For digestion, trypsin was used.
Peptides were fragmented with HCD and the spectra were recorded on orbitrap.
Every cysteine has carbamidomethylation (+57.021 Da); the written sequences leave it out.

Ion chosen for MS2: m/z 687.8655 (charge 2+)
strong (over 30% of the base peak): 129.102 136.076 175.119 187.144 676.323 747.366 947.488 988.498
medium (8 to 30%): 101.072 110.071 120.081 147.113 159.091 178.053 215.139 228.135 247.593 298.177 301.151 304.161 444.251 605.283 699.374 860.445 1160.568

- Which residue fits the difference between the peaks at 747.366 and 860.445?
  The gap comes to 113.079. The residue that fits is leucine or isoleucine (L/I), residue mass 113.084.

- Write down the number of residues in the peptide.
  The peptide has 13 residues.

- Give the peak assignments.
  175.119 -> y1, 304.161 -> y2, 605.283 -> y5, 676.323 -> y6, 747.366 -> y7, 860.445 -> y8, 988.498 -> y9, 1160.568 -> y11, 215.139 -> b2, 298.177 -> b3-18, 187.144 -> a2, 301.151 -> internal-TAQ, 101.072 -> imm Q

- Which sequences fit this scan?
  ITTAQLAAATEER
Chance of being right: 99%
Alternative assignments: nothing close

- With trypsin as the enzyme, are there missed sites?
  Missed sites: 0.

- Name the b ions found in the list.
  b2.